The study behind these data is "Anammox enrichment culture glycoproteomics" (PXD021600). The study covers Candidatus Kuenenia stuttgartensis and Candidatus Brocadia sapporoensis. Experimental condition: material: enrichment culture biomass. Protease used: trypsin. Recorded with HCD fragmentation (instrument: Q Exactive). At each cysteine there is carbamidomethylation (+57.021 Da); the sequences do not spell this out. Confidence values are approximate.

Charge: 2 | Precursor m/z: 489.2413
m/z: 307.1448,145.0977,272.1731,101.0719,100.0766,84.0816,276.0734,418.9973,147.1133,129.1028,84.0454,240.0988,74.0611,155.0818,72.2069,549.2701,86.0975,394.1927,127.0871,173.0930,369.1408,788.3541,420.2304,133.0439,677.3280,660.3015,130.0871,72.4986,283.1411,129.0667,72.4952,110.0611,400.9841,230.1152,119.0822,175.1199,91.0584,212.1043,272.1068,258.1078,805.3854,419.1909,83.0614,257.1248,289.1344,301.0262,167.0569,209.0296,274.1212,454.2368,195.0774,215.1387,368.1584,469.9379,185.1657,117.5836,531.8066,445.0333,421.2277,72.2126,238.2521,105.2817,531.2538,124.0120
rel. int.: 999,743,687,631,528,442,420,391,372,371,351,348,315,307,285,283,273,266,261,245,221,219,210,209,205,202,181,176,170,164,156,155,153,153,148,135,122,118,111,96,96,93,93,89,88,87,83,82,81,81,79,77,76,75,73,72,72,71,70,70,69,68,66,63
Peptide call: ATQQEICK, probability 99%
Molecular formula: C39H68N12O15S
Monoisotopic mass: 976.4648 Da
Matched intensity: 53%
Backbone bonds with an ion: 6 of 7
From protein: Small soluble cyt c (naxL, Q1Q7P4)
Peptide ends: one end was not made by the enzyme
Fragment annotation: immonium T = 74.0611 | immonium E-H2O = 84.0454 | immonium K-NH3 = 84.0816 | immonium L/I = 86.0975 | immonium Q = 101.0719 | y1-H2O = 129.1028 | y1-NH3 = 130.0871 | immonium C(cam) = 133.0439 | a2 = 145.0977 | y1 = 147.1133 | b2-H2O = 155.0818 | b2 = 173.0930 | b3-H2O = 283.1411 | y2-H2O = 289.1344 | y2 = 307.1448 | y6-H2O++ = 394.1927 | y3 = 420.2304 | y4-H2O = 531.2538 | y4 = 549.2701 | y5-NH3 = 660.3015 | y5 = 677.3280 | y6-NH3 = 788.3541 | y6 = 805.3854